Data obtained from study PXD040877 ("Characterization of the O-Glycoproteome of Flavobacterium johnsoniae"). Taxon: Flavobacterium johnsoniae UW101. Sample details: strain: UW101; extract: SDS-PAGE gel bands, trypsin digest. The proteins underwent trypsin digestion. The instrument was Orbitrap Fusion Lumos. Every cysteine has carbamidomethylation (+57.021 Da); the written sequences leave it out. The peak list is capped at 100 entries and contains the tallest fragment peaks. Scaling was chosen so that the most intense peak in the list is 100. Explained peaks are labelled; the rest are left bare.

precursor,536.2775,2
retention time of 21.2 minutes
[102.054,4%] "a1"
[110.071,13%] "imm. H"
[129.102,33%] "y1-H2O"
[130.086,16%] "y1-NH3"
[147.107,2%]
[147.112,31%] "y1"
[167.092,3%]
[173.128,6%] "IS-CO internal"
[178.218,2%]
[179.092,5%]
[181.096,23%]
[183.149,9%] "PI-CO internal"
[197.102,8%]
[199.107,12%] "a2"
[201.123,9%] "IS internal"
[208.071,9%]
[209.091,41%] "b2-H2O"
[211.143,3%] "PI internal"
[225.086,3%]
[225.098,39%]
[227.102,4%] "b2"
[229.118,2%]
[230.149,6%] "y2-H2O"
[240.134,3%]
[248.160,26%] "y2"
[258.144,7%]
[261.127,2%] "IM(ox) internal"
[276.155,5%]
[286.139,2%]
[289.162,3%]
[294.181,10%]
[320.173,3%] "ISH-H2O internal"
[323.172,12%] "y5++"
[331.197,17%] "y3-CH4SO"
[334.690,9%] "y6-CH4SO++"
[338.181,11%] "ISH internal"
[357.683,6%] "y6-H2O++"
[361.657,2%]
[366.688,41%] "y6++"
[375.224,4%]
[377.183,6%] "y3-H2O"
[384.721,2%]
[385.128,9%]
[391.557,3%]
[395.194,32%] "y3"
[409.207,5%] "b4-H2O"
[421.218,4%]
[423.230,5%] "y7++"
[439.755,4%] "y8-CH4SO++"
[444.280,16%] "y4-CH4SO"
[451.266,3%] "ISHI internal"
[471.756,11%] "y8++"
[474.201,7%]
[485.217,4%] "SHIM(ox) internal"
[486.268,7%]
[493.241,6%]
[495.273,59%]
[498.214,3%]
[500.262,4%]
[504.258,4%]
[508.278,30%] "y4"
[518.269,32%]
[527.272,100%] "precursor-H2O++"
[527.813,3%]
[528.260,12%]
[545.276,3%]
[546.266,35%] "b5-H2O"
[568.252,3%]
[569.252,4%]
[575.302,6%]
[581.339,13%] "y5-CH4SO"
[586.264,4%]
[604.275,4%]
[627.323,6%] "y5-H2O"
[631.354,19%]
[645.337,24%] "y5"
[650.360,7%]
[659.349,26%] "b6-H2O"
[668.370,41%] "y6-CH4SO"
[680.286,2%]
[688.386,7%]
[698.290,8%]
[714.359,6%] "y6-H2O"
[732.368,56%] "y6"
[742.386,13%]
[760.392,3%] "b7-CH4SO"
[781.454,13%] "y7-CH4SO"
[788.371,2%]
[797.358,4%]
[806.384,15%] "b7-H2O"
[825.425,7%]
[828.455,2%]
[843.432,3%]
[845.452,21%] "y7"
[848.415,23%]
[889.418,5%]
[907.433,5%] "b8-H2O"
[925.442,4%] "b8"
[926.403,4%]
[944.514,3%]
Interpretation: EPISHIM(ox)TK
Match confidence: 0.99
Molecular formula: C46H78N12O15S; Calculated mass: 1070.5430 Da; Explained intensity: 65%; Organism: Flavobacterium johnsoniae; Precursor neutral mass: 1070.540 Da; Order not shown by the fragments: none
Another precursor seems to contribute: SHCIAEVEK [z=2] - b2 225.098, y2 276.155, y3 375.224, b3 385.128, b4 498.214, b5 569.252, y5 575.302, y6 688.386, b6 698.290, b7 797.358, y7 848.415, b8 926.403